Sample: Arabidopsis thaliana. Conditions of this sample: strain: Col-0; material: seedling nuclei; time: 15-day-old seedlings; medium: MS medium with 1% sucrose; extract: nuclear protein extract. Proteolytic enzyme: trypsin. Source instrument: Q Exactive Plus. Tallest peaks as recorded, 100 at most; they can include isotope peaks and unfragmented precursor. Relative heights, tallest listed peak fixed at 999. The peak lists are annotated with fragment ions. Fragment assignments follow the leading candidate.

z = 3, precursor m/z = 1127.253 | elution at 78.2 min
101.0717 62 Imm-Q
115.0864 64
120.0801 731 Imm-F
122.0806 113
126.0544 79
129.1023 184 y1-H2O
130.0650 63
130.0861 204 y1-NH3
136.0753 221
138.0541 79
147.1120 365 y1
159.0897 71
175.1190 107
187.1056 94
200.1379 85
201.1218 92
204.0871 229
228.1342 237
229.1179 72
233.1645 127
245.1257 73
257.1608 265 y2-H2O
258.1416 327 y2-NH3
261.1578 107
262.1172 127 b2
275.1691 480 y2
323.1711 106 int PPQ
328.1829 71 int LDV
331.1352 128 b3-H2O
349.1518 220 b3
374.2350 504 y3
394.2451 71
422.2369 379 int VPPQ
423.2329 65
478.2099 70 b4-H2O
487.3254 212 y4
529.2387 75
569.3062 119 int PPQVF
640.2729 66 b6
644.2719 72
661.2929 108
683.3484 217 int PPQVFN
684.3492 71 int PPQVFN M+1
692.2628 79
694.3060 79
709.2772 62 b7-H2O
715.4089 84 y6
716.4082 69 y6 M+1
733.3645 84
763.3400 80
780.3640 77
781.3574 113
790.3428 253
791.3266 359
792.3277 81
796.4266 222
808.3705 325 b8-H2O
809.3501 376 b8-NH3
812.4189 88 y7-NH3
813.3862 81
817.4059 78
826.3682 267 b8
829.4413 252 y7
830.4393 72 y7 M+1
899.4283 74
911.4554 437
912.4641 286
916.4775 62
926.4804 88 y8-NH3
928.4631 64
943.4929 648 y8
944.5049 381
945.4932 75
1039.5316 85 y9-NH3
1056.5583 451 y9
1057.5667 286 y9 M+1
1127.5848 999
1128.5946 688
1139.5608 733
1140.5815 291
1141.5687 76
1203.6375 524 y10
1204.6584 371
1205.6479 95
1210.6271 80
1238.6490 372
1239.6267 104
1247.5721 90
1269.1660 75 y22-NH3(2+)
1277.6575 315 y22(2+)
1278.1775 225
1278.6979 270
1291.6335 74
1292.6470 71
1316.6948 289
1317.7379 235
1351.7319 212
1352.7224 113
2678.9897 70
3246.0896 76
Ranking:
* FNSFSGSVPPQVFNLDLDVLFINNNNLVQK, probable, 90%
PTMs: none; Formula: C155H235N39O46; Matched intensity: 45%; Bond coverage: 13 of 29; Neutral mass: 3378.737 Da